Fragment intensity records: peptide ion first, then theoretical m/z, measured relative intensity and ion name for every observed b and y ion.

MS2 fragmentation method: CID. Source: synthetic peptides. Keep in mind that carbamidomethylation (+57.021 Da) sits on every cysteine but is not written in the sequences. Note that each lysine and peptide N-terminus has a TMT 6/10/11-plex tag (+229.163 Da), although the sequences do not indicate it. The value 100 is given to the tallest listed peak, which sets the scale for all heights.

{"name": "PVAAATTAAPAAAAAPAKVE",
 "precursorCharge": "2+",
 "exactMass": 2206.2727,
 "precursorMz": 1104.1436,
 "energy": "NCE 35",
 "peak_list": [[426.291,9,"b2"],[497.328,13,"b3"],[568.366,17,"b4"],[604.387,4,"y3"],[639.403,22,"b5"],[675.424,1,"y4"],[740.450,19,"b6"],[772.477,51,"y5"],[841.498,14,"b7"],[843.514,17,"y6"],[912.535,31,"b8"],[914.551,16,"y7"],[981.083,13,"b18 2+"],[983.572,100,"b9"],[985.588,23,"y8"],[1030.617,27,"b19 2+"],[1056.625,7,"y9"],[1080.625,1,"b10"],[1127.662,3,"y10"],[1151.662,4,"b11"],[1222.699,6,"b12"],[1224.715,94,"y11"],[1293.736,6,"b13"],[1295.752,32,"y12"],[1364.774,7,"b14"],[1366.789,16,"y13"],[1435.811,12,"b15"],[1467.837,10,"y14"],[1568.885,9,"y15"],[1639.922,6,"y16"],[1710.959,4,"y17"],[1781.996,3,"y18"]]}

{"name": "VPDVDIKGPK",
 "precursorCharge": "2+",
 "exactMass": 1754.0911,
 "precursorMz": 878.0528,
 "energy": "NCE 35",
 "peak_list": [[329.239,39,"b1"],[376.276,9,"y1"],[473.328,11,"y2"],[500.850,41,"y5 2+"],[530.350,23,"y3"],[541.318,43,"b3"],[558.363,6,"y6 2+"],[607.897,53,"y7 2+"],[613.381,3,"b7 2+"],[640.387,7,"b4"],[641.892,2,"b8 2+"],[665.411,1,"y8 2+"],[690.419,4,"b9 2+"],[713.937,99,"y9 2+"],[755.414,66,"b5"],[868.498,21,"b6"],[887.608,14,"y4"],[1000.692,76,"y5"],[1115.719,13,"y6"],[1214.787,48,"y7"],[1225.756,14,"b7"],[1282.777,8,"b8"],[1329.814,2,"y8"],[1379.830,2,"b9"],[1426.867,100,"y9"]]}

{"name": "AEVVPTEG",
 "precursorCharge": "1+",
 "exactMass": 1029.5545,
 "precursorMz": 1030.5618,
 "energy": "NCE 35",
 "peak_list": [[301.207,2,"b1"],[403.182,1,"y4"],[430.250,26,"b2"],[502.251,1,"y5"],[529.318,45,"b3"],[628.387,100,"b4"],[725.440,1,"b5"],[826.487,4,"b6"],[955.530,20,"b7"]]}

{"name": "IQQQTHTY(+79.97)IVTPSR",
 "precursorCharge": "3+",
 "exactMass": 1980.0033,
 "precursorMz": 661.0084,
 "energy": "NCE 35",
 "peak_list": [[230.629,11,"y4 2+"],[262.151,2,"y2"],[343.254,11,"b1"],[359.204,33,"y3"],[458.220,4,"y7 2+"],[460.251,35,"y4"],[471.313,14,"b2"],[483.272,22,"b6 2+"],[508.744,8,"y8 2+"],[533.796,34,"b7 2+"],[559.320,33,"y5"],[577.274,33,"y9 2+"],[599.371,18,"b3"],[655.311,100,"b8 2+"],[672.404,24,"y6"],[691.827,3,"y11 2+"],[711.853,21,"b9 2+"],[727.430,23,"b4"],[761.387,34,"b10 2+"],[811.911,19,"b11 2+"],[819.885,2,"y13 2+"],[828.478,41,"b5"],[860.437,4,"b12 2+"],[903.953,9,"b13 2+"],[915.434,28,"y7"],[965.537,10,"b6"],[1016.481,39,"y8"],[1066.584,1,"b7"],[1153.540,7,"y9"],[1254.588,1,"y10"]]}

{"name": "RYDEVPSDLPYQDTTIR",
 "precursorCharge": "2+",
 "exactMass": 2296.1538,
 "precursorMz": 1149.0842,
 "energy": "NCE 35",
 "peak_list": [[386.271,2,"b1"],[490.298,14,"y4"],[605.325,2,"y5"],[664.362,27,"b3"],[733.384,1,"y6"],[793.404,9,"b4"],[892.473,7,"b5"],[896.447,2,"y7"],[904.439,2,"b13 2+"],[993.500,8,"y8"],[1062.028,3,"b16 2+"],[1076.557,2,"b7"],[1106.584,100,"y9"],[1191.584,93,"b8"],[1221.611,2,"y10"],[1304.668,5,"b9"],[1405.696,13,"y12"],[1504.764,10,"y13"],[1633.807,16,"y14"],[1692.843,2,"b12"],[1748.834,2,"y15"],[1807.870,19,"b13"],[1911.897,2,"y16"]]}